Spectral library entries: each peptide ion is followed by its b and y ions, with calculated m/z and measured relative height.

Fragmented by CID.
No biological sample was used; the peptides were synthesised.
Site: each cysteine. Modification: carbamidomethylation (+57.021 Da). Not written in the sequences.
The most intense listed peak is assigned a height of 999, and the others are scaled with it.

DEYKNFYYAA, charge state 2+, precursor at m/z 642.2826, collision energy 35
597.759 (999) (b9++) | 562.240 (270) (b8++) | 1123.473 (230) (b8)
960.410 (180) (b7) | 797.346 (80) (b6) | 584.769 (70) (y9++)
1039.488 (60) (y8) | 324.155 (50) (y3) | 487.219 (50) (y4)
536.235 (40) (b4) | 876.425 (40) (y7) | 245.077 (30) (b2)
399.177 (30) (b6++) | 408.140 (30) (b3) | 480.709 (30) (b7++)
748.330 (20) (y6) | 520.248 (10) (y8++) | 634.287 (10) (y5)

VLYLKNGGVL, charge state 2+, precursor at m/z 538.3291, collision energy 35
863.499 (999) (y8) | 587.351 (470) (y6) | 472.782 (350) (b9++)
432.253 (310) (y8++) | 213.160 (280) (b2) | 700.435 (250) (y7)
423.248 (220) (b8++) | 944.556 (220) (b9) | 376.223 (210) (b3)
489.307 (160) (b4) | 459.256 (150) (y5) | 845.488 (100) (b8)
488.795 (60) (y9++) | 231.170 (50) (y2) | 366.226 (50) (b6++)
288.192 (30) (y3) | 294.179 (30) (y6++) | 617.402 (20) (b5)
731.445 (20) (b6)

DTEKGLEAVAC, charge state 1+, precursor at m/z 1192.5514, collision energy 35
943.473 (999) (b9) | 1014.510 (879) (b10) | 844.405 (290) (b8)
773.368 (280) (b7) | 1077.525 (280) (y10) | 644.325 (180) (b6)
847.434 (170) (y8) | 976.477 (60) (y9) | 719.339 (40) (y7)
474.219 (30) (b4) | 531.241 (30) (b5) | 662.318 (10) (y6)

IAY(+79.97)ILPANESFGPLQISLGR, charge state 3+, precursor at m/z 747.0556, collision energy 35
654.326 (999) (b5) | 793.420 (819) (y15++) | 940.557 (639) (y9)
1028.019 (390) (y18++) | 883.536 (370) (y8) | 545.341 (360) (y5)
432.257 (320) (y4) | 709.375 (320) (y13++) | 470.782 (300) (y9++)
544.317 (300) (y10++) | 541.242 (250) (b4) | 442.272 (230) (y8++)
673.399 (210) (y6) | 587.833 (150) (y11++) | 822.416 (150) (b7)
849.962 (150) (y16++) | 1065.502 (140) (b9) | 652.354 (130) (y12++)
936.459 (130) (b8) | 1087.626 (120) (y10) | 345.224 (110) (y3)
1299.602 (110) (b11) | 1356.624 (110) (b12) | 428.158 (90) (b3)
1063.538 (90) (y19++) | 1152.534 (90) (b10) | 232.140 (70) (y2)
786.483 (60) (y7) | 906.504 (50) (y17++) | 1174.658 (50) (y11)
337.203 (20) (y6++) | 1303.700 (20) (y12) | 273.174 (10) (y5++)
1453.676 (10) (b13)

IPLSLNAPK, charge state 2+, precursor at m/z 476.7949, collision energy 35
420.253 (999) (y8++) | 742.446 (200) (y7) | 629.362 (110) (y6)
839.499 (100) (y8) | 211.144 (60) (b2) | 411.260 (40) (b4)
371.727 (30) (y7++) | 244.166 (20) (y2) | 324.228 (20) (b3)
429.246 (20) (y4) | 542.330 (20) (y5) | 709.424 (20) (b7)

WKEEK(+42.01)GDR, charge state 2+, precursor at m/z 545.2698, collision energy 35
775.358 (999) (y6) | 646.315 (220) (y5) | 452.230 (170) (y7++)
517.273 (170) (y4) | 315.182 (130) (b2) | 915.421 (130) (b7)
444.224 (120) (b3) | 347.167 (90) (y3) | 175.119 (70) (y1)
903.453 (50) (y7) | 573.267 (40) (b4) | 743.372 (40) (b5)
458.214 (10) (b7++)

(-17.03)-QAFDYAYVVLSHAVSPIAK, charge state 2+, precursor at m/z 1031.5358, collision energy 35
679.272 (999) (b6) | 1121.668 (939) (y11) | 909.515 (699) (y9)
1220.736 (599) (y12) | 842.336 (589) (b7) | 608.235 (569) (b5)
1383.799 (420) (y13) | 1547.753 (410) (b14) | 941.404 (400) (b8)
445.172 (340) (b4) | 822.483 (340) (y8) | 809.454 (330) (y15++)
515.319 (260) (y5) | 428.287 (210) (y4) | 685.424 (180) (y7)
1634.785 (180) (b15) | 1040.472 (160) (b9) | 1448.684 (150) (b13)
1454.837 (150) (y14) | 692.403 (130) (y13++) | 1022.599 (120) (y10)
1617.900 (120) (y15) | 614.387 (100) (y6) | 1844.922 (70) (b17)
1915.959 (70) (b18) | 727.922 (50) (y14++) | 1153.556 (40) (b10)
610.872 (30) (y12++) | 866.967 (30) (y16++) | 940.501 (30) (y17++)
976.020 (30) (y18++) | 1377.647 (30) (b12) | 330.145 (20) (b3)
561.338 (20) (y11++) | 1240.589 (20) (b11)

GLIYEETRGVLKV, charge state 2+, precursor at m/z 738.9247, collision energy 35
1231.668 (999) (b11) | 1118.584 (839) (b10) | 1019.516 (470) (b9)
680.385 (410) (b12++) | 653.872 (310) (y11++) | 597.330 (300) (y10++)
671.456 (270) (y6) | 1193.652 (250) (y10) | 1030.589 (240) (y9)
772.504 (200) (y7) | 901.547 (190) (y8) | 962.494 (190) (b8)
510.261 (150) (b9++) | 710.414 (110) (y12++) | 246.181 (100) (y2)
359.265 (90) (y3) | 515.355 (90) (y5) | 284.197 (70) (b3)
458.334 (70) (y4) | 576.303 (70) (b5) | 616.338 (50) (b11++)
705.345 (40) (b6) | 447.260 (30) (b4) | 451.277 (30) (y8++)
559.796 (30) (b10++) | 1306.737 (30) (y11) | 481.751 (20) (b8++)
806.393 (20) (b7) | 386.756 (10) (y7++) | 1359.763 (10) (b12)

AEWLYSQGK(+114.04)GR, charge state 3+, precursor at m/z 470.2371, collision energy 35
604.812 (999) (y9++) | 455.230 (150) (y7++) | 511.773 (140) (y8++)
201.087 (110) (b2) | 373.699 (60) (y6++) | 387.166 (40) (b3)
500.250 (30) (b4) | 531.300 (30) (y4) | 663.314 (20) (b5)
232.140 (10) (y2) | 266.154 (10) (y4++) | 589.285 (10) (b9++)
669.333 (10) (y10++)